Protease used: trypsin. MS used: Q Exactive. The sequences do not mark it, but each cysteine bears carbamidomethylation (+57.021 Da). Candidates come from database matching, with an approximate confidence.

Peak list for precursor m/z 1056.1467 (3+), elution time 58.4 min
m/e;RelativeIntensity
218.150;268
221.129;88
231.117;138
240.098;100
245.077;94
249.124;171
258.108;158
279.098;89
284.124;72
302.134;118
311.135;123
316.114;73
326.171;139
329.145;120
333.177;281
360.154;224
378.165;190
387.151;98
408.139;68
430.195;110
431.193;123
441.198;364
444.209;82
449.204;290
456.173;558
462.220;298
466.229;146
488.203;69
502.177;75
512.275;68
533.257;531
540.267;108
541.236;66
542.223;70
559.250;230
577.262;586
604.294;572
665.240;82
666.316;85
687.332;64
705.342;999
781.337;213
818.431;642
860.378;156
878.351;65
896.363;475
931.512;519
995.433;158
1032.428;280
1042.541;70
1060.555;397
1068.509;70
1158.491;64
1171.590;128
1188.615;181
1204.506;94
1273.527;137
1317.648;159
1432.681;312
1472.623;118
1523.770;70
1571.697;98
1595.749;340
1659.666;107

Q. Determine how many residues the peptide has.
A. It contains 29 residues.

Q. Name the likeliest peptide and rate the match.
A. FTEAQPDAGDPLDDVYDEQELLTAAEDAK
Probability: 99%

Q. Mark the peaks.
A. 218.150 -> y2, 221.129 -> a2, 240.098 -> int EQ-H2O, 245.077 -> int DE, 249.124 -> b2, 258.108 -> int EQ, 279.098 -> int YD, 284.124 -> int PDA, 302.134 -> int TEA, 311.135 -> int EAQ-H2O, 316.114 -> int AED, 326.171 -> int DPL, 329.145 -> int EAQ, 333.177 -> y3, 360.154 -> b3-H2O, 378.165 -> b3, 387.151 -> int EQE, 408.139 -> int YDE, 430.195 -> int TEAQ, 431.193 -> b4-H2O, 441.198 -> int DPLD, 444.209 -> y4-H2O, 449.204 -> b4, 456.173 -> int PDAGD, 462.220 -> y4, 502.177 -> int DEQE, 533.257 -> y5, 540.267 -> int PLDDV, 559.250 -> b5-H2O, 577.262 -> b5, 604.294 -> y6, 687.332 -> y7-H2O, 705.342 -> y7, 818.431 -> y8, 860.378 -> b8, 931.512 -> y9, 1032.428 -> b10, 1042.541 -> y10-H2O, 1060.555 -> y10, 1171.590 -> y11-NH3, 1188.615 -> y11, 1317.648 -> y12, 1432.681 -> y13, 1472.623 -> b14, 1571.697 -> b15, 1595.749 -> y14